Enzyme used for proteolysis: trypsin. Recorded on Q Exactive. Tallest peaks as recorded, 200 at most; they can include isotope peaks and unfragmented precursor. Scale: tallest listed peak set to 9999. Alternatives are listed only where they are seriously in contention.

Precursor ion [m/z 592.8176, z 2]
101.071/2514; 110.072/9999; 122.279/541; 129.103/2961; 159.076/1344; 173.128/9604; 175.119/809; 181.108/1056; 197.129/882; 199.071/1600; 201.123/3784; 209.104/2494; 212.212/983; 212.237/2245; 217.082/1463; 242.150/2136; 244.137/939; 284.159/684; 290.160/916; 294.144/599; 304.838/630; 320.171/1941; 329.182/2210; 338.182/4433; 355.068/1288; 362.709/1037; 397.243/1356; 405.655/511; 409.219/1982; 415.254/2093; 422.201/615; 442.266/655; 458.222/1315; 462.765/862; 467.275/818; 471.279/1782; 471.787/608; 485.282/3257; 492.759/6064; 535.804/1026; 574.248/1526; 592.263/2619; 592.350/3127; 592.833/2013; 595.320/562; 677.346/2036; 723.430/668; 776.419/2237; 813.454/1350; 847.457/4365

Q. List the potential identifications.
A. SLHAVSESNIK
ID confidence: 99%
Lower-ranked matches: none in contention

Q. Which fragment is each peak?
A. 110.07 (imm(H)), 129.10 (y1-H2O), 173.13 (a2), 181.11 (internal HA-CO), 199.07 (internal SE-H2O), 201.12 (b2), 209.10 (internal HA), 217.08 (internal SE), 320.17 (b3-H2O), 338.18 (b3), 409.22 (b4), 492.76 (y9^2), 595.32 (b6), 677.35 (y6), 776.42 (y7), 847.46 (y8)